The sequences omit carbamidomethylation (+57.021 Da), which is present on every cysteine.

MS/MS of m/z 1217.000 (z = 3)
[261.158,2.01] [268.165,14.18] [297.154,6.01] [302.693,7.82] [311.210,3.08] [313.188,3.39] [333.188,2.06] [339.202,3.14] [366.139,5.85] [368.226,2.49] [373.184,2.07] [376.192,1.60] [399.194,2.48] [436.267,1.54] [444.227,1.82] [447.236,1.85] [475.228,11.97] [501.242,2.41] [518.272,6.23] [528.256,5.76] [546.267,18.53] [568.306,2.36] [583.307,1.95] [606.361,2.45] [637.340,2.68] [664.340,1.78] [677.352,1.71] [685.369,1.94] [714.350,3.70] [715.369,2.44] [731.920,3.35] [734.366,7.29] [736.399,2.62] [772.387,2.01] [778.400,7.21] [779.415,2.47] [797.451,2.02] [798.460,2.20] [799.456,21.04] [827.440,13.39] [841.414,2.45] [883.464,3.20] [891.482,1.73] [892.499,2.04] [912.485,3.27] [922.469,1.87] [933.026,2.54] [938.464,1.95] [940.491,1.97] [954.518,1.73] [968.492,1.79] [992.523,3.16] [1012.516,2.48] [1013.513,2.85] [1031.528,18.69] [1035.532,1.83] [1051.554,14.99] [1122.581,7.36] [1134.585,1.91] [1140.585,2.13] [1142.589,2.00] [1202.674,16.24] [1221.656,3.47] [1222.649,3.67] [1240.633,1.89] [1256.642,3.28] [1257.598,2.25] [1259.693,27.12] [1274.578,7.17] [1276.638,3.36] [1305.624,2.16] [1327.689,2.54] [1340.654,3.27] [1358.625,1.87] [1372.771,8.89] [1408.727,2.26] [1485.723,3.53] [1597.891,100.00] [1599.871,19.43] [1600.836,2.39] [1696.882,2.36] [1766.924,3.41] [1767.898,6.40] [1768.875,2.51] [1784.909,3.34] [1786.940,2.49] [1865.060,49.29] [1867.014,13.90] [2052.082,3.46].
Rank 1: AGAAGFAPAIGFPQATGLSVPAVPGALGPLTITSSAVTGR
How sure: 0.90
Modified residues: none | Molecular formula: C165H266N44O49 | Matched intensity: 66% | Cleavages seen: 18 of 39 | From protein: Polypyrimidine tract-binding protein 3 (PTBP3, O95758) | Protein's organism: Homo sapiens | Precursor neutral mass: 3647.978 Da | Order not shown by the fragments: A1-F6, P8-A9, G11-F12, P13-Q14, T16-G17, L18-V20, P21-V23, P24-A26, P29-L30, S34-V37, T38-R40
Peaks accounted for: 1597.891 -> y17 | 1865.060 -> y20 | 1259.693 -> y13 | 799.456 -> y17^2+ | 1031.528 -> b12 | 546.267 -> b7 | 1202.674 -> y12 | 268.165 -> internal-VPA | 827.440 -> b10 | 475.228 -> b6 | 1372.771 -> y14 | 778.400 -> y8 | 1767.898 -> b20-NH3 | 518.272 -> a7 | 297.154 -> internal-PQA | 528.256 -> b7-H2O | 714.350 -> b9 | 1485.723 -> b17 | 2052.082 -> b23 | 1766.924 -> b20-H2O | 1784.909 -> b20 | 1256.642 -> b14 | 992.523 -> y10 | 339.202 -> internal-PAIG | 1013.513 -> b12-H2O | 933.026 -> y20^2+ | 1327.689 -> b15 | 568.306 -> internal-PQATGL | 373.184 -> internal-FPQ | 333.188 -> y3 | 447.236 -> a6 | 891.482 -> y9 | 677.352 -> y7

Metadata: Biological source: Homo sapiens. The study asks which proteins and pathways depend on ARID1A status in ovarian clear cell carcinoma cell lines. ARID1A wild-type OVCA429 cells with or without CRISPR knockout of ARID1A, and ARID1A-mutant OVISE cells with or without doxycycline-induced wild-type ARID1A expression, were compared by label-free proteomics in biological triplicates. Sample conditions: strain: OVISE; material: cultured cells; genotype: ARID1A mutant with tet-inducible wild-type ARID1A; treatment: vehicle (DMSO); time: 96 h; medium: RPMI 1640 with 10% fetal calf serum. These are HCD spectra.